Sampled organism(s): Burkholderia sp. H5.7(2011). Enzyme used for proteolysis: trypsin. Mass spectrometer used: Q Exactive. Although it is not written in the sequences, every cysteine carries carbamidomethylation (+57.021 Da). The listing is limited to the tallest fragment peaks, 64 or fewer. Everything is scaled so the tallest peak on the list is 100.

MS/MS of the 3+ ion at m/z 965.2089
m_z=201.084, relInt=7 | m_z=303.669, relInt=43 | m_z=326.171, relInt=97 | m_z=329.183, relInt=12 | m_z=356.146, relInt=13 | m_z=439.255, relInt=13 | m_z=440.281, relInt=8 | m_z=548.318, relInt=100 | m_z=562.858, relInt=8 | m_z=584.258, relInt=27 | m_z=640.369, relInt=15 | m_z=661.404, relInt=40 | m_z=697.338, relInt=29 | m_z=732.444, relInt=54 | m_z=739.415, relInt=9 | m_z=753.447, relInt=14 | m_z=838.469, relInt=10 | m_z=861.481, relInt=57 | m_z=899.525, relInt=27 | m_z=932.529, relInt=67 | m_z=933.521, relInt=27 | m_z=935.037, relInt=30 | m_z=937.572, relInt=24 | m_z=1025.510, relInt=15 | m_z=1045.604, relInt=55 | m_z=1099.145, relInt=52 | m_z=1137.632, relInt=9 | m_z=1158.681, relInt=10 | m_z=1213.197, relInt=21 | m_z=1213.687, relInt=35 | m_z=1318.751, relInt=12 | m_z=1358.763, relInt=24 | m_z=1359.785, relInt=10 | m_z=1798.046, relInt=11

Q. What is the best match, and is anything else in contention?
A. (ac)-SEPIDLSQIAPTLKAEILAEALPYIR, 99%

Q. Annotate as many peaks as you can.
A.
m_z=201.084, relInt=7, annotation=unassigned | m_z=303.669, relInt=43, annotation=unassigned | m_z=326.171, relInt=97, annotation=internal PID | m_z=329.183, relInt=12, annotation=internal LSQ | m_z=356.146, relInt=13, annotation=b3 | m_z=439.255, relInt=13, annotation=internal PIDL | m_z=440.281, relInt=8, annotation=unassigned | m_z=548.318, relInt=100, annotation=y4 | m_z=562.858, relInt=8, annotation=unassigned | m_z=584.258, relInt=27, annotation=b5 | m_z=640.369, relInt=15, annotation=internal PTLKAE | m_z=661.404, relInt=40, annotation=y5 | m_z=697.338, relInt=29, annotation=b6 | m_z=732.444, relInt=54, annotation=y6 | m_z=739.415, relInt=9, annotation=unassigned | m_z=753.447, relInt=14, annotation=unassigned | m_z=838.469, relInt=10, annotation=unassigned | m_z=861.481, relInt=57, annotation=y7 | m_z=899.525, relInt=27, annotation=y16^2 | m_z=932.529, relInt=67, annotation=y8 | m_z=933.521, relInt=27, annotation=unassigned | m_z=935.037, relInt=30, annotation=y17^2 | m_z=937.572, relInt=24, annotation=unassigned | m_z=1025.510, relInt=15, annotation=b9 | m_z=1045.604, relInt=55, annotation=y9 | m_z=1099.145, relInt=52, annotation=y20^2 | m_z=1137.632, relInt=9, annotation=unassigned | m_z=1158.681, relInt=10, annotation=y10 | m_z=1213.197, relInt=21, annotation=y22^2 | m_z=1213.687, relInt=35, annotation=unassigned | m_z=1318.751, relInt=12, annotation=unassigned | m_z=1358.763, relInt=24, annotation=y12 | m_z=1359.785, relInt=10, annotation=unassigned | m_z=1798.046, relInt=11, annotation=y16

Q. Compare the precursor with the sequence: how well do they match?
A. With a calculated m/z of 965.2022, the error comes to +6.9 ppm.

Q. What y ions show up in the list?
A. y4, y5, y6, y7, y8, y9, y10, y12, y16, y17, y20 and y22.

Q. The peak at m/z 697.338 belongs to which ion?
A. The peak at m/z 697.338 comes from b6, that is, the first 6 residues (SEPIDL), charge 1+.